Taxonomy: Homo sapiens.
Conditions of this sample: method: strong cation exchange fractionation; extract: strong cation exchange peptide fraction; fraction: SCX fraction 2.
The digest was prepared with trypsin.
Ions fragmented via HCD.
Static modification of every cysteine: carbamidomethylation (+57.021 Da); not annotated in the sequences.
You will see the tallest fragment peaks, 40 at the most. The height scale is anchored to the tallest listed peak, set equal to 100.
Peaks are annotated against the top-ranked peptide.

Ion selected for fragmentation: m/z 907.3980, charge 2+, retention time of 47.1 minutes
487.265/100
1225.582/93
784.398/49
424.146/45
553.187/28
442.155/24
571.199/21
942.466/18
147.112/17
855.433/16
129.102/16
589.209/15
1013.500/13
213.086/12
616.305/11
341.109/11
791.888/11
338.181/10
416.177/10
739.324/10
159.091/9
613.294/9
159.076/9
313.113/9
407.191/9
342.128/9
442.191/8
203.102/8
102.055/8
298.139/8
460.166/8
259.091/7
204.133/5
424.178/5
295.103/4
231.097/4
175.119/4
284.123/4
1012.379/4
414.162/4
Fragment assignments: 487.265 [y4] | 1225.582 [y12] | 784.398 [y7] | 442.155 [b5-18] | 571.199 [b6-18] | 942.466 [y9] | 147.112 [y1] | 855.433 [y8] | 129.102 [y1-18] | 589.209 [b6] | 1013.500 [y10] | 213.086 [int(PD)] | 616.305 [y5] | 341.109 [b4-18] | 159.091 [immonium W] | 613.294 [y12^2+] | 159.076 [int(GT)] | 342.128 [int(EPD)] | 442.191 [int(PDASA)] | 203.102 [int(TE-28)] | 102.055 [a1] | 298.139 [int(PAE)] | 460.166 [b5] | 231.097 [int(TE)] | 284.123 [int(PDA)] | 1012.379 [b11-18]
Sequence: EN[+0.9840]GGTEPDASAPAEPGWK [0.99]
Mods: deamidation on N2; Molecular formula: C77H112N20O31; Error: +0.7 ppm; Share of listed intensity explained: 76%; Source protein: Zinc finger C3HC-type protein 1 (ZC3HC1, Q86WB0); Position in protein: 442-459; Order taken from the database: E1-T5, P7-D8, P12-A13, P15-W17